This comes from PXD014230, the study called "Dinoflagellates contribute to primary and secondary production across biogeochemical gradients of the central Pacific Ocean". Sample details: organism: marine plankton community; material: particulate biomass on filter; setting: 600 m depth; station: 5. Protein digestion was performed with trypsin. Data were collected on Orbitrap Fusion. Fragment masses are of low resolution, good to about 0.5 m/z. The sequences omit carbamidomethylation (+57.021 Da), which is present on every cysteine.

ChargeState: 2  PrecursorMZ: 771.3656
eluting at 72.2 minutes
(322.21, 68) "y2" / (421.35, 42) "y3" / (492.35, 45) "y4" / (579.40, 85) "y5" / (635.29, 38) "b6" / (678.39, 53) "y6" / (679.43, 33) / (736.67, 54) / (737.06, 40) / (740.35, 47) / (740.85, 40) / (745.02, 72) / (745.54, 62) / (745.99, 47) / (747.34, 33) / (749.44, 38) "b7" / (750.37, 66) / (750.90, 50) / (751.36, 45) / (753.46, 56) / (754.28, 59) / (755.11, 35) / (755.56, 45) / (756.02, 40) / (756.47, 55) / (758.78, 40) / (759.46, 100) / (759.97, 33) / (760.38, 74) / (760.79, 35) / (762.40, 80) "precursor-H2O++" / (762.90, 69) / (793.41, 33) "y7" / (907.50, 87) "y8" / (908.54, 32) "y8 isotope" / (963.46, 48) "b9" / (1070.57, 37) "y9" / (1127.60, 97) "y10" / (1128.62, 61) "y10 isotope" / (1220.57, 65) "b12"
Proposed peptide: ADVEGYNDVSAVFR
Match confidence: high
PTMs: none | Formula: C67H100N18O24 | Mass error: +0.6 ppm | Explained intensity: 42% | Backbone bonds with an ion: 9 of 13 | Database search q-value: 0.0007 | Residues whose order the peaks leave open: A1-E4, F13-R14